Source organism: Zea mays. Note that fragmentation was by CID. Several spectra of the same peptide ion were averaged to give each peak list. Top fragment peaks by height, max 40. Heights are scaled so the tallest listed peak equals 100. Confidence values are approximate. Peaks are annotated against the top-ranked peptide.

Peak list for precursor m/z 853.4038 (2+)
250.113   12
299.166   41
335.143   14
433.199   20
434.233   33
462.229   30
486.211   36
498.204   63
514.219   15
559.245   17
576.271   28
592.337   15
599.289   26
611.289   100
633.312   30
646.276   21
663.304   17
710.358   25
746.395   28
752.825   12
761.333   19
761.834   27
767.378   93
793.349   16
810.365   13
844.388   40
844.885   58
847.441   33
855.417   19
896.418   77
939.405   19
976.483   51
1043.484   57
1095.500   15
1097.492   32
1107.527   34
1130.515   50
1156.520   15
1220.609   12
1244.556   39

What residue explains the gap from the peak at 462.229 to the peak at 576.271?
For a gap of 114.042, the match is asparagine (N), with residue mass 114.043.

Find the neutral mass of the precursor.
By the relation M = (m/z − 1.00728) × 2, M is 1704.793 Da.

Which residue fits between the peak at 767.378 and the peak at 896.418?
The observed gap, 129.040, agrees with the residue mass of glutamate (E), 129.043.

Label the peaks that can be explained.
| m/z | ion |
|---|---|
| 299.17 | b3 |
| 335.14 | y2 |
| 433.20 | FEGV internal |
| 434.23 | a4 |
| 462.23 | b4 |
| 498.20 | y3 |
| 559.25 | b5-NH3 |
| 576.27 | b5 |
| 611.29 | y4 |
| 646.28 | b6-NH3 |
| 663.30 | b6 |
| 710.36 | y5 |
| 752.83 | y12-NH3^2+ |
| 761.33 | y12^2+ |
| 761.83 | y12^2+ iso1 |
| 767.38 | y6 |
| 793.35 | b7-NH3 |
| 810.37 | b7 |
| 844.39 | parent-H2O^2+ |
| 844.89 | parent-NH3^2+ |
| 896.42 | y7 |
| 939.41 | b8 |
| 1043.48 | y8 |
| 1095.50 | b10 |
| 1130.52 | y9 |
| 1244.56 | y10 |

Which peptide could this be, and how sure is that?
LANYNSFEGVLYC[+57.0215]R, 99%

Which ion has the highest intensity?
m/z 611.289 is assigned as y4, that is, the last 4 residues (LYCR), charge 1+.

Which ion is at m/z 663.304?
At m/z 663.304: b6, corresponding to the first 6 residues (LANYNS), charge 1+.

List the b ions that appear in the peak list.
b3, b4, b5, b6, b7, b8 and b10.